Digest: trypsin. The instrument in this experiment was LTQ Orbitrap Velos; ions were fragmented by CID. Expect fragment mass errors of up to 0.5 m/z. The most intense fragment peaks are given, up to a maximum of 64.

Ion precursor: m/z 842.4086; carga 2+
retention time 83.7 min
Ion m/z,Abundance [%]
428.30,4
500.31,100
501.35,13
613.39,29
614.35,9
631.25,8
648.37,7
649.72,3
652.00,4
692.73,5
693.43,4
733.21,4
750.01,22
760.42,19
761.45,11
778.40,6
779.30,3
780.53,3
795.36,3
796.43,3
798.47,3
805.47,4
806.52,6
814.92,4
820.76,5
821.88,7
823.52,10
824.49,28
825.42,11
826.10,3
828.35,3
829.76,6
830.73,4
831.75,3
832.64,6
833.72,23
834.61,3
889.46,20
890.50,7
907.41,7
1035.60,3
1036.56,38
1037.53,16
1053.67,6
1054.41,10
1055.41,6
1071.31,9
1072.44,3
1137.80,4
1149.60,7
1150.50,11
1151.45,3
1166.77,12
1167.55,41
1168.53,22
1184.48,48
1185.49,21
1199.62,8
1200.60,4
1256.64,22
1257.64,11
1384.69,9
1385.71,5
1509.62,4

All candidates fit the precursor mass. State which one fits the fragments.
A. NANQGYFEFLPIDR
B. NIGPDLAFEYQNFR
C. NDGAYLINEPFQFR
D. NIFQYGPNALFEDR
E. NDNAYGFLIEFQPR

Candidate A. Number of matched b and y ions: 16 for A, 3 for B, 2 for C, 3 for D and 2 for E.

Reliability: very strong
Peak assignments: 500.31 y4 | 613.39 y5 | 760.42 y6 | 889.46 y7 | 1036.56 y8 | 1199.62 y9 | 1256.64 y10 | 1384.69 y11 | 750.01 y12²⁺ | 428.30 b4 | 648.37 b6 | 795.36 b7 | 1071.31 b9 | 1184.48 b10 | 1509.62 b13 | 631.25 b6-NH3 | 778.40 b7-NH3 | 907.41 b8-NH3 | 1054.41 b9-NH3 | 1167.55 b10-NH3 | 833.72 parent-H2O²⁺ | 501.35 y4 isotope | 614.35 y5 isotope | 761.45 y6 isotope | 779.30 b7-NH3 isotope | 890.50 y7 isotope | 1037.53 y8 isotope | 1055.41 b9-NH3 isotope | 1072.44 b9 isotope | 1168.53 b10-NH3 isotope | 1185.49 b10 isotope | 1200.60 y9 isotope | 1257.64 y10 isotope | 1385.71 y11 isotope